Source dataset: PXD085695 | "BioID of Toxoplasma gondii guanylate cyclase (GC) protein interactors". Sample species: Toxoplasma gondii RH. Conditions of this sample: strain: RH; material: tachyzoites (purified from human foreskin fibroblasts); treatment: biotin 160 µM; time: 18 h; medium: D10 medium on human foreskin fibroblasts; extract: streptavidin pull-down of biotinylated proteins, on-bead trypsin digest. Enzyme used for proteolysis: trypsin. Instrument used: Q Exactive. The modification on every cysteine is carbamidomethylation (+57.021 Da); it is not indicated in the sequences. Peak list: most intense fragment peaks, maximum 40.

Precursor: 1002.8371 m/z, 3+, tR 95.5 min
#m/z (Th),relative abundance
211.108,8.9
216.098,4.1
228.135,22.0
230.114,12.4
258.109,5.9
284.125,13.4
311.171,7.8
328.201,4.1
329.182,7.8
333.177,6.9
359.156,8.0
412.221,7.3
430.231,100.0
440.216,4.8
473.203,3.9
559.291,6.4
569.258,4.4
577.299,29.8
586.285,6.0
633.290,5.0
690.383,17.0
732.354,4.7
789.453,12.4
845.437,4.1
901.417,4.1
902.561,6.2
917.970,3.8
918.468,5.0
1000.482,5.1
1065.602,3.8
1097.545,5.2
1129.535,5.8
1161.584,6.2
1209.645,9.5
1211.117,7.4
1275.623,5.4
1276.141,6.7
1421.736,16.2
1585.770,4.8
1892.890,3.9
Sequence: LNTQEVECVVREQPDGSYIVLFPGEK
Conf.: 99%
Mods: only the fixed ones; Chemical formula: C132H208N34O44S; Theoretical neutral mass: 3005.4804 Da; Explained intensity: 88%; Neutral mass: 3005.489 Da; Residues the ladder does not order: L1-N2, E7-V10, R11-Q13, P14-D15, G16-S17, Y18-I19, G24-K26
Fragment ions:
ion	m/z
y4	430.231
y5	577.299
b2	228.135
y6	690.383
y13	1421.736
int PGE	284.125
int TQ	230.114
y7	789.453
y11	1209.645
b2-NH3	211.108
int TQE	359.156
b3	329.182
b3-H2O	311.171
y21++	1211.117
y4-H2O	412.221
y3	333.177
y5-H2O	559.291
y20++	1161.584
b5	586.285
int QE	258.109
y22++	1275.623
int PDGSYI	633.290
y16++ 13C	918.468
b13	1585.770
b4-NH3	440.216
b5-NH3	569.258
int NT	216.098
int NTQE	473.203
y16++	917.970
y9	1065.602